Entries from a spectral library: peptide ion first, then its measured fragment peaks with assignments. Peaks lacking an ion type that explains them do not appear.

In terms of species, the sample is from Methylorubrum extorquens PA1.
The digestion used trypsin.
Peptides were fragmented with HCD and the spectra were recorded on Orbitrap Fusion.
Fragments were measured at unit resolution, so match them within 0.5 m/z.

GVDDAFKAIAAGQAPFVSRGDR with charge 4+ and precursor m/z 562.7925
595.44 100% (y11^2); 666.33 63% (y13^2); 698.18 62% (y20^3 or b15-18^2);
129.22 60% (a2); 723.22 41% (y14^2); 567.13 36% (y10^2);
467.34 32% (y8^2); 120.18 22% (Imm-F); 630.78 19% (y12^2);
157.02 17% (b2); 822.83 16% (y16^2); 917.59 15% (b9);
175.19 13% (y1)
Conf.: 99%

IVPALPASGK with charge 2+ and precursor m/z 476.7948
370.74 100% (y8^2); 459.23 48% (y5); 185.20 40% (a2);
740.46 30% (y8); 572.35 22% (y6); 643.40 18% (y7);
213.13 12% (b2); 282.08 11% (a3); 741.44 11% (y8 isotope);
460.30 7% (y5 isotope); 129.06 6% (y1-18); 147.04 5% (y1);
291.11 5% (y3); 441.22 4% (y5-18); 554.34 3% (y6-18)
Conf.: 99%